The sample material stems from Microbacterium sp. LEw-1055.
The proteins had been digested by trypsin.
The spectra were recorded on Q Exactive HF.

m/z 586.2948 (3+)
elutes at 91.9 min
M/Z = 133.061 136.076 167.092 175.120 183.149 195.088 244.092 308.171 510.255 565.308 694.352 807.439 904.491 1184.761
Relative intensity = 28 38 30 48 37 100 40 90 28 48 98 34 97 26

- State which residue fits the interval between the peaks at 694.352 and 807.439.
  A residue mass of 113.084, that of leucine or isoleucine (L/I), matches the observed gap of 113.087.

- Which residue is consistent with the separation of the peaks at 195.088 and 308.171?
  Observed difference: 113.083. Matching residue: leucine or isoleucine (L/I). Residue mass: 113.084.

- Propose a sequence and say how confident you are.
  GHLMADIDPLEYVQR (99%)

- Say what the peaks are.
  {"y1": 175.120, "y4": 565.308, "y5": 694.352, "y6": 807.439, "y7": 904.491, "b2": 195.088, "b3": 308.171, "b5": 510.255, "a2": 167.092, "imm(Y)": 136.076}

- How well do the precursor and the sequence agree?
  The m/z should be 586.2944 in theory, so the error is +0.7 ppm.